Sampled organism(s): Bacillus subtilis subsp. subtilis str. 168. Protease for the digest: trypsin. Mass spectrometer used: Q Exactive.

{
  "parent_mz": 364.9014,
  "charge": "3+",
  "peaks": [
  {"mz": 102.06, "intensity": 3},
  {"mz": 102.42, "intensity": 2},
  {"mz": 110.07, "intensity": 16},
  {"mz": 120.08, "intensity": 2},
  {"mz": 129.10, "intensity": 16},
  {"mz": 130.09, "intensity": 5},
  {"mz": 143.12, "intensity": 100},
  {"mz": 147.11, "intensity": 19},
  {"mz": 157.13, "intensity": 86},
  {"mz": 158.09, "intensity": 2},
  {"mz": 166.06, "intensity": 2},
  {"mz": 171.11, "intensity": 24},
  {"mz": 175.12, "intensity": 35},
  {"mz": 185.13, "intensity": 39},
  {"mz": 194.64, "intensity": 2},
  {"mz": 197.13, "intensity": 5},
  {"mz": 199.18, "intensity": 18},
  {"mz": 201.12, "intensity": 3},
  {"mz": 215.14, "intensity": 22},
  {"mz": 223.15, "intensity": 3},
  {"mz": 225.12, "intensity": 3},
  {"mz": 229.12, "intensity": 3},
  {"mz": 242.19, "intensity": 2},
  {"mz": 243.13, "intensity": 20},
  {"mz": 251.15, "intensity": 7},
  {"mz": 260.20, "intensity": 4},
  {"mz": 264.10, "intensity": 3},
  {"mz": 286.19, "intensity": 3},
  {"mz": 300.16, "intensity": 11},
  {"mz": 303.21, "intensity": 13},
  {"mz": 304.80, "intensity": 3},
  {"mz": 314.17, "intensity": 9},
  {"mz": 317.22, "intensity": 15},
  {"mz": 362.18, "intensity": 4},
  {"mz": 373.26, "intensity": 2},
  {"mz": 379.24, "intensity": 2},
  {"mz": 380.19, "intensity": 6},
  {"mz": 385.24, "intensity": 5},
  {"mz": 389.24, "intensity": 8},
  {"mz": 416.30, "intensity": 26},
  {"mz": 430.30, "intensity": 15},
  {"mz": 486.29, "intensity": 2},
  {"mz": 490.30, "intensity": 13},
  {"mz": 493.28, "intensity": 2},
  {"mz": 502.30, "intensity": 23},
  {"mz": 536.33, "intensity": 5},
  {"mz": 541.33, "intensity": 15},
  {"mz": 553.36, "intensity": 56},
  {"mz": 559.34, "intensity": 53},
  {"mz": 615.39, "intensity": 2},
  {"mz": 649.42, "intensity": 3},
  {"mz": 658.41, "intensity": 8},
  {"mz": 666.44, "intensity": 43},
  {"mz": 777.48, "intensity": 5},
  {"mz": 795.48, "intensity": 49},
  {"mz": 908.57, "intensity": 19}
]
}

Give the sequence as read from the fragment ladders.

Precursor m/z = 364.9014, charge = 3+, neutral mass = 1091.682 Da.

y series from the C-terminal end, starting value H2O + H+ (19.018):
y1 175.12: +156.10 = R
y2 303.21: +128.09 = K
y3 416.30: +113.09 = L/I
y4 553.36: +137.06 = H
y5 666.44: +113.08 = L/I
y6 795.48: +129.04 = E
y7 908.57: +113.09 = L/I
Step from the final y ion to the whole peptide (MH+): 184.12 = a gap that may be A + L/I (this step gives no order)

So far the sequence reads <gap 184.12>LELHLKR, with masses in place of the unread parts. Mass does not tell L from I, so L stands for either.

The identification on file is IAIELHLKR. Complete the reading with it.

- IA: calculated 184.121, observed 184.12
Total: 1091.682 Da calculated, 1091.682 Da from the precursor.

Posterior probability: 0.99
Fragment matches: E immonium = 102.06 | H immonium = 110.07 | a2 = 157.13 | y1-NH3 = 158.09 | y1 = 175.12 | b2 = 185.13 | int(IE-CO) = 215.14 | int(LH-CO) = 223.15 | int(IE-H2O) = 225.12 | int(LK) = 242.19 | int(IE) = 243.13 | int(LH) = 251.15 | y2-NH3 = 286.19 | y2 = 303.21 | int(AIE) = 314.17 | int(ELH-H2O) = 362.18 | int(HLK) = 379.24 | int(ELH) = 380.19 | y6-H2O++ = 389.24 | y3 = 416.30 | y8++ = 490.30 | int(IELH) = 493.28 | y4-NH3 = 536.33 | y4 = 553.36 | y5-NH3 = 649.42 | y5 = 666.44 | y6-H2O = 777.48 | y6 = 795.48 | y7 = 908.57